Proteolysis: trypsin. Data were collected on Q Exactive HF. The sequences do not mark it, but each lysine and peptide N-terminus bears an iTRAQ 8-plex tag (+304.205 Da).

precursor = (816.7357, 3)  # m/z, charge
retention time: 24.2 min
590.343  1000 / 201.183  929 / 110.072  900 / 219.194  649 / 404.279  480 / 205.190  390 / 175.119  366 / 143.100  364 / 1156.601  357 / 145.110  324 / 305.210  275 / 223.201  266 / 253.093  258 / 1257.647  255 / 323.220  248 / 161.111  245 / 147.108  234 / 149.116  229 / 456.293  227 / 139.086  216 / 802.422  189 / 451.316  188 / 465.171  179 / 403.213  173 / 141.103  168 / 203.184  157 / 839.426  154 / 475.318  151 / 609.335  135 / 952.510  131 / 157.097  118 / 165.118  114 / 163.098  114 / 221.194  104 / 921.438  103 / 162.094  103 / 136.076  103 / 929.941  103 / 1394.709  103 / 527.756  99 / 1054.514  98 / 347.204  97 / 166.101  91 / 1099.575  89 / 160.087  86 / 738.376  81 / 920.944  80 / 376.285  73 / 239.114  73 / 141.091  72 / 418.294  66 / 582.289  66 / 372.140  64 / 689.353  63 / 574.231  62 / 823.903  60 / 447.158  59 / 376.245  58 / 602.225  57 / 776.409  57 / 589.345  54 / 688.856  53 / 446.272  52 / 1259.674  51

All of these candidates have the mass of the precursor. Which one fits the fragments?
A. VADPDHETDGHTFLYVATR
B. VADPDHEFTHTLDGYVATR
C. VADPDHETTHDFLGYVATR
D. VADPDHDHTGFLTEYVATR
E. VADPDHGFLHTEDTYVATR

Answer D: VADPDHDHTGFLTEYVATR.

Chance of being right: 0.90
Peaks accounted for:
m/z 110.072: imm(H)
m/z 136.076: imm(Y)
m/z 175.119: y1
m/z 239.114: int. HT
m/z 253.093: int. DH
m/z 305.210: tag ion
m/z 347.204: y3
m/z 376.285: a1
m/z 404.279: b1
m/z 446.272: y4
m/z 465.171: int. DPDH
m/z 475.318: b2
m/z 527.756: b7²⁺
m/z 590.343: b3
m/z 609.335: y5
m/z 688.856: y12-H2O²⁺
m/z 689.353: y12-NH3²⁺
m/z 738.376: y6
m/z 802.422: b5
m/z 823.903: y14²⁺
m/z 839.426: y7
m/z 920.944: y16-H2O²⁺
m/z 921.438: y16-NH3²⁺
m/z 929.941: y16²⁺
m/z 952.510: y8
m/z 1054.514: b7
m/z 1099.575: y9
m/z 1156.601: y10
m/z 1257.647: y11
m/z 1394.709: y12